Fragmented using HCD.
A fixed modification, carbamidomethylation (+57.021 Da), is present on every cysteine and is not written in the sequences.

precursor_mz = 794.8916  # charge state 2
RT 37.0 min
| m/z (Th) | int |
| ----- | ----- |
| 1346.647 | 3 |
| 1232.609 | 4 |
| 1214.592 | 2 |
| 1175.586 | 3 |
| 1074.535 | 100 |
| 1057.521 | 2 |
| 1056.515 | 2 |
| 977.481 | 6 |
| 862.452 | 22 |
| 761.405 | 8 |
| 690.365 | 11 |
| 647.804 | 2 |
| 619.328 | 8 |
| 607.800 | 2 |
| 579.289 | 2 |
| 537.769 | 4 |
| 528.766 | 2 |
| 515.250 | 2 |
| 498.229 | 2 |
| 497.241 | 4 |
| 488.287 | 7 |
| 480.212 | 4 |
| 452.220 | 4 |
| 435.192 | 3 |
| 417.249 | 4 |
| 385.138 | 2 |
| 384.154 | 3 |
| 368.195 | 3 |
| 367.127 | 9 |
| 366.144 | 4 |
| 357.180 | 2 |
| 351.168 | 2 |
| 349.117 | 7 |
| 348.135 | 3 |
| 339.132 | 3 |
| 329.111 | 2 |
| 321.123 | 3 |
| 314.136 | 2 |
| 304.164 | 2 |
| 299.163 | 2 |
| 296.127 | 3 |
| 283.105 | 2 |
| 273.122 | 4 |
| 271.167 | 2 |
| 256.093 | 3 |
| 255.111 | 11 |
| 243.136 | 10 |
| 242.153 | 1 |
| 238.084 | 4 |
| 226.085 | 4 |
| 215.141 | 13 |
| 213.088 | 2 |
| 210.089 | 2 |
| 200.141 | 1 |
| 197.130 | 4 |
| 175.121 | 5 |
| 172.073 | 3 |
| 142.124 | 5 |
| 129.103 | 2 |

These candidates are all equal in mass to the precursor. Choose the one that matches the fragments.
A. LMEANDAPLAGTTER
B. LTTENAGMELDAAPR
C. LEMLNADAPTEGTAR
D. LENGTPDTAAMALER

Choice D, LENGTPDTAAMALER. The b and y ions that match come to 2 for A, 2 for B, 4 for C and 17 for D.

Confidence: firm, 99%
Peak labels: 172.07 -> internal NG; 175.12 -> y1; 213.09 -> internal PD; 215.14 -> a2; 243.14 -> b2; 255.11 -> internal NGT-H2O; 273.12 -> internal NGT; 296.13 -> internal TPD-H2O; 304.16 -> y2; 314.14 -> internal TPD; 357.18 -> b3; 417.25 -> y3; 488.29 -> y4; 497.24 -> b5-H2O; 515.25 -> b5; 528.77 -> y10-H2O++; 537.77 -> y10++; 579.29 -> y11-H2O++; 607.80 -> y12-H2O++; 619.33 -> y5; 690.37 -> y6; 761.41 -> y7; 862.45 -> y8; 977.48 -> y9; 1056.52 -> y10-H2O; 1057.52 -> y10-H2O M+1; 1074.54 -> y10; 1175.59 -> y11; 1214.59 -> y12-H2O; 1232.61 -> y12; 1346.65 -> y13